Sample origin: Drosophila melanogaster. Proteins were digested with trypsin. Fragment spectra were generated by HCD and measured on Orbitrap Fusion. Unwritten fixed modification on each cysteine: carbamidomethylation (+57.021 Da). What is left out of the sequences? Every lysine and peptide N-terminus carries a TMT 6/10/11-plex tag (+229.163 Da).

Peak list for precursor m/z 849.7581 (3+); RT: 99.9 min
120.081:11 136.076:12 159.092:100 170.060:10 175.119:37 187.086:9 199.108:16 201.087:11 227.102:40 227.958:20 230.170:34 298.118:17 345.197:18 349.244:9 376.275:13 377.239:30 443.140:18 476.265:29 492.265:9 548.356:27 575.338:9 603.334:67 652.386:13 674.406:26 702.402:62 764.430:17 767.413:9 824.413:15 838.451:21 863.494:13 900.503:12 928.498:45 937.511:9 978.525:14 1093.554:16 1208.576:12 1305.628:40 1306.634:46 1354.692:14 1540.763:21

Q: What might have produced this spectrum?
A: FPEVPEWQPDDDVTDFILR [high]

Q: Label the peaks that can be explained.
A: [(175.119, "y1"), (548.356, "y4"), (764.430, "y6"), (863.494, "y7"), (978.525, "y8"), (1093.554, "y9"), (1208.576, "y10"), (1305.628, "y11"), (377.239, "b1"), (603.334, "b3"), (702.402, "b4"), (928.498, "b6"), (349.244, "a1"), (575.338, "a3"), (674.406, "a4"), (900.503, "a6"), (199.108, "int PE-CO"), (227.102, "int PE"), (443.140, "int PDDD"), (120.081, "imm F"), (159.092, "imm W"), (230.170, "cleaved tag"), (1306.634, "y11 iso1")]